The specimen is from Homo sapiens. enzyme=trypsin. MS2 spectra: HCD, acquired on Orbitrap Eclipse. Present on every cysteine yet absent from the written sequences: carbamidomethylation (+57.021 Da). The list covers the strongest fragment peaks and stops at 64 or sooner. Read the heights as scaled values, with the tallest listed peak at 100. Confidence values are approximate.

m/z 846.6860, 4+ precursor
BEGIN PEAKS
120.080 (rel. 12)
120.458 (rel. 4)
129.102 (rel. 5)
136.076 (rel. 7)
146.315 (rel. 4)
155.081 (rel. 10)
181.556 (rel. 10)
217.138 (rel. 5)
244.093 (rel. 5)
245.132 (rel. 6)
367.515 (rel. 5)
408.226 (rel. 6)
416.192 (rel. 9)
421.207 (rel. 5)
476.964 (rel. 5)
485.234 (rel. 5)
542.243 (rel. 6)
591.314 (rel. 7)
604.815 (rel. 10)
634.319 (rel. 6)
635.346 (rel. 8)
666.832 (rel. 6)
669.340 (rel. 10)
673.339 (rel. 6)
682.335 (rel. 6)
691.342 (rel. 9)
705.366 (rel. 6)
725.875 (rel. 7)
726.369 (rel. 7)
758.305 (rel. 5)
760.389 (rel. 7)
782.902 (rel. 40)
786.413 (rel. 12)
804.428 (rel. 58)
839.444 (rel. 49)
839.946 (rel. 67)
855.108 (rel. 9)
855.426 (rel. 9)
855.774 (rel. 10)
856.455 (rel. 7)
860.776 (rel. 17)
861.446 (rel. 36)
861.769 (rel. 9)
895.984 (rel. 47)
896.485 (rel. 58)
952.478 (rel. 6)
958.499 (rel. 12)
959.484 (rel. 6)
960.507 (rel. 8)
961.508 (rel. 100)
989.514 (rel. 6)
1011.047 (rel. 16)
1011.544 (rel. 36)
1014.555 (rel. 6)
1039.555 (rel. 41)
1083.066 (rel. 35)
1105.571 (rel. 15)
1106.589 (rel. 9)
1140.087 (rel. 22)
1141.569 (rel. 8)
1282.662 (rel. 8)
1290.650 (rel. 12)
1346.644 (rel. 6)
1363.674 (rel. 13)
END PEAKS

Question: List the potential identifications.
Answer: VGGPPPEGLPGFNSGVMLLNLEAMRQSPLYSR - almost certain

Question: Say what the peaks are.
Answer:
ion	m/z
y5	635.35
y10 2+	604.82
y11 2+ +E	669.34
y12 2+ +L	725.88
y13 2+ +N	782.90
y14 2+ +L	839.44
y15 2+ +L	895.98
y16 2+ +M	961.51
y17 2+ +V	1011.05
y18 2+ +G	1039.56
y19 2+ +S	1083.07
y20 2+ +N	1140.09
y20 3+	760.39
y23 2+ +PGF	1290.65
y23 3+	860.78
y26 3+ +EGL	960.51
b5	408.23
b7 +PE	634.32
b8 +G	691.34
b9 +L	804.43
b11 +PG	958.50
b12 +F	1105.57
b15 +NSG	1363.67
y6-NH3	705.37
y8-NH3	989.51
b8-H2O	673.34
b9-H2O	786.41
b15-NH3	1346.64
a2	129.10
internal GP	155.08
internal ML-CO	217.14
internal ML	245.13
internal PGFN	416.19
internal PPPE	421.21
internal PPPEGL	591.31
imm. F	120.08
imm. Y	136.08
y14 2+ M+1	839.95
y15 2+ M+1	896.49
y17 2+ M+1	1011.54